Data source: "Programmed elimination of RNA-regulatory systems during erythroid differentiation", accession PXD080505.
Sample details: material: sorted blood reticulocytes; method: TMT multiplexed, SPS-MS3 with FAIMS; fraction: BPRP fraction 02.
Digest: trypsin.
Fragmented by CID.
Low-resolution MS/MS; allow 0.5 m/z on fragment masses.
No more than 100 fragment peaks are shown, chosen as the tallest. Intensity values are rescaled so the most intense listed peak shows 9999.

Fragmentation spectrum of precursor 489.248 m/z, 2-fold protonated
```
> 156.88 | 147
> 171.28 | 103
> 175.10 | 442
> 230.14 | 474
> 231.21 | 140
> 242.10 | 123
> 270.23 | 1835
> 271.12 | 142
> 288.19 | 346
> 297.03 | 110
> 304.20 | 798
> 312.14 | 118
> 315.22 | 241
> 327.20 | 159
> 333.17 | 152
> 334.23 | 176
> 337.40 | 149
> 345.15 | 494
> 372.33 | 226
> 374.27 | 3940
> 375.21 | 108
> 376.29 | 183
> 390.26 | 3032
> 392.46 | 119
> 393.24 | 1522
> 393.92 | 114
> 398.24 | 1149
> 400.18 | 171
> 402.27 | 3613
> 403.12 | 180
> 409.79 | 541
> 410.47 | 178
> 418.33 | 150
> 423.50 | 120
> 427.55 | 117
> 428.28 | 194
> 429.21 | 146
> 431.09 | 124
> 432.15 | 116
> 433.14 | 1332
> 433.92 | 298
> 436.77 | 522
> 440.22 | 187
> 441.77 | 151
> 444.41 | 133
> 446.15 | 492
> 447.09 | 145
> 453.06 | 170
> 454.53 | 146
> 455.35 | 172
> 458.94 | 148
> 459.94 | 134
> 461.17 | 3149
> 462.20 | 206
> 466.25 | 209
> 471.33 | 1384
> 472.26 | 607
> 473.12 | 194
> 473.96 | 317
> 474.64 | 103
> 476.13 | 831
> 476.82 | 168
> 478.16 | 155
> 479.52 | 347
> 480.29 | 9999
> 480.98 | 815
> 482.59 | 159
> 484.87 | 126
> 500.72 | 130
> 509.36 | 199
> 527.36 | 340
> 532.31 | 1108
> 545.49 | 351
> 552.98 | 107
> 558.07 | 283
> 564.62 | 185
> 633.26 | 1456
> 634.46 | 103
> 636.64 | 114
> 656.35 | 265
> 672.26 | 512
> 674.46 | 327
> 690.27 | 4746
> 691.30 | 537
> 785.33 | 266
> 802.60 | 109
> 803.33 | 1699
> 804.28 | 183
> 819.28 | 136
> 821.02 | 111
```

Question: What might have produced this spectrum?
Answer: SSIGTVEER, very strong, 99%

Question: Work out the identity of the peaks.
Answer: p-18^2+ at 480.29 | y6 at 690.27 | y7^2+ at 402.27 | b3-18 at 270.23 | y7 or b8 at 803.33 | y7-18^2+ at 393.24 | y5 at 633.26 | y3 at 433.14 | y4 at 532.31 | p-17^2+ at 480.98 | y2 at 304.20 | y6 isotope at 691.30 | y6-18 at 672.26 | b4 at 345.15 | b5 at 446.15 | b3 at 288.19 | b6-18 at 527.36 | b7-18 at 656.35 | b5 isotope at 447.09

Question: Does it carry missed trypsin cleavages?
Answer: None were missed.

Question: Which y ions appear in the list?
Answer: y2, y3, y4, y5, y6 and y7.